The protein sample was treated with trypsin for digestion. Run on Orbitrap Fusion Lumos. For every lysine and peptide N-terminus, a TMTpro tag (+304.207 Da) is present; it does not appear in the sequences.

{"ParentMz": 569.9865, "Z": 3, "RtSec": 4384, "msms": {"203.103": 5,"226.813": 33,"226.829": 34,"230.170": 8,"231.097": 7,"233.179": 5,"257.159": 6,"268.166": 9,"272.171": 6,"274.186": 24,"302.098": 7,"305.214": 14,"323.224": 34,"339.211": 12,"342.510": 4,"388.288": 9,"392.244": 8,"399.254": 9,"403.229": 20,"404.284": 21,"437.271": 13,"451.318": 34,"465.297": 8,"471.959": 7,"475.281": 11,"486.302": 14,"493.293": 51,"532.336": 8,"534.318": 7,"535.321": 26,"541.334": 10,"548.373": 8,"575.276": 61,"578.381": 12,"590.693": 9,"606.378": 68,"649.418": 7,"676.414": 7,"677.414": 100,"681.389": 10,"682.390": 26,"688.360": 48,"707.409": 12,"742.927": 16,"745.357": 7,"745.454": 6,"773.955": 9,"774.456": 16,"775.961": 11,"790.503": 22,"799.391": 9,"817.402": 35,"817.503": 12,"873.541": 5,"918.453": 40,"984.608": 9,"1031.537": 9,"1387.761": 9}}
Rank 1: STIALTELGDEVR (99%)
Mods: only the fixed ones
Explained intensity: 55%
Observed mass: 1706.938 Da
Residues whose order the peaks leave open: G9-D10, V12-R13
Matched peaks: b4 at 677.414, b3 at 606.378, y5 at 575.276, b2 at 493.293, y6 at 688.360, y8 at 918.453, y7 at 817.402, y2 at 274.186, b5 at 790.503, y3 at 403.229, whole tag at 305.214, a3 at 578.381, b2-H2O at 475.281, y7-H2O at 799.391, y9 at 1031.537, a2 at 465.297, b1 at 392.244, a4 at 649.418, internal TE at 231.097, internal GDE at 302.098, y2-NH3 at 257.159, b6-H2O at 873.541, internal TE-CO at 203.103